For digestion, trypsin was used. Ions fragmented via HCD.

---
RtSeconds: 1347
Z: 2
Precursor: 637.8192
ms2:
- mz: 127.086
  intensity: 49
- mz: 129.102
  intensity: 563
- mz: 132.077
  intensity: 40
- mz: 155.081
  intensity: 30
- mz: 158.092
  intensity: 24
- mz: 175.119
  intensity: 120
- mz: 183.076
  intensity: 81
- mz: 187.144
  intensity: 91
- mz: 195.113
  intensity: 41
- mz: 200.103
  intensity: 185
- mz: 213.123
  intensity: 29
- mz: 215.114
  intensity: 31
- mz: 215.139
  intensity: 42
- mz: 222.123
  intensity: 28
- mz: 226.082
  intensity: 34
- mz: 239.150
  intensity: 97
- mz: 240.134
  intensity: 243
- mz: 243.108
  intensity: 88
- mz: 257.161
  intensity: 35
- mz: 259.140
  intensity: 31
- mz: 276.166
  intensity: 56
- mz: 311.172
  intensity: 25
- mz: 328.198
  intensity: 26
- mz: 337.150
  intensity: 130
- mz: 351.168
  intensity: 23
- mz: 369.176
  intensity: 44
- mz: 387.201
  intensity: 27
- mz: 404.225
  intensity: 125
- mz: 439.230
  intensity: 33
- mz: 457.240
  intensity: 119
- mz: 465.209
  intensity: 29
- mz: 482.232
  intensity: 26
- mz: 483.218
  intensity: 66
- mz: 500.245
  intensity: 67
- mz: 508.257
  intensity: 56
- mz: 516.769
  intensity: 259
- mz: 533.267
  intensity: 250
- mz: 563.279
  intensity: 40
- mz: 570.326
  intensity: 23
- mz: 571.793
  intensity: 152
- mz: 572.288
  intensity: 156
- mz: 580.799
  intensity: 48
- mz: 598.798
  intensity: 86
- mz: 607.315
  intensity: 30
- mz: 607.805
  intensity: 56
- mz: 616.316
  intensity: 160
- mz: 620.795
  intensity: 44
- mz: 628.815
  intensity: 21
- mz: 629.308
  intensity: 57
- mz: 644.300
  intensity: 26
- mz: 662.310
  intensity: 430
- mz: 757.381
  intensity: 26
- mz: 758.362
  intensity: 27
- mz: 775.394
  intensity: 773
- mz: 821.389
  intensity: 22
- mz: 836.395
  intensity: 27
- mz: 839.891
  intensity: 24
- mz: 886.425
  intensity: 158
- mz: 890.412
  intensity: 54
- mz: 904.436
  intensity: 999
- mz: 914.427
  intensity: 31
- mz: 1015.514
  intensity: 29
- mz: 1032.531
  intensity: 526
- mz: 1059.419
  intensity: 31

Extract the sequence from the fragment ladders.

Given a precursor m/z of 637.8192 and a charge of 2+, the neutral mass equals 1273.624 Da.

Starting from water plus a proton (19.018), the y series reads from the C-terminus:
y1 175.119: +156.101 = R
y2 276.166: +101.047 = T
y3 404.225: +128.059 = Q
y4 533.267: +129.042 = E
y5 662.310: +129.043 = E
y6 775.394: +113.084 = L/I
y7 904.436: +129.042 = E
y8 1032.531: +128.095 = K
Spacing between the final y ion and MH+: 242.10 = perhaps N + Q (order unknown)

The b-ion series, read from the N-terminus, with a start of 1.007 (one proton):
b2 243.108: +242.101 = perhaps N + Q (order unknown)
b4 500.245: +257.137 = perhaps E + K, or R + T (order unknown)

Result: [242.101]KELEEQTR, incomplete where a mass is shown. L stands for leucine or isoleucine, which have the same mass.

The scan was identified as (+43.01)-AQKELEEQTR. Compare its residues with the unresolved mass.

242.101 Da is (+43.01)-AQ, whose residues add up to 242.102.
Whole peptide: calculated 1273.626 Da, measured 1273.624.

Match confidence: 99%
Fragment annotation: y1-NH3 (158.092), y1 (175.119), a2 (215.114), b2-NH3 (226.082), b2 (243.108), int QK (257.161), y2-NH3 (259.140), y2 (276.166), y3-NH3 (387.201), y3 (404.225), b4-H2O (482.232), b4-NH3 (483.218), b4 (500.245), y8-NH3 2+ (508.257), y8 2+ (516.769), y4 (533.267), y9-H2O 2+ (571.793), y9-NH3 2+ (572.288), y9 2+ (580.799), parent-H2O 2+ (628.815), parent-NH3 2+ (629.308), y5-H2O (644.300), y5 (662.310), y6-H2O (757.381), y6-NH3 (758.362), y6 (775.394), y7-H2O (886.425), y7 (904.436), y8 (1032.531)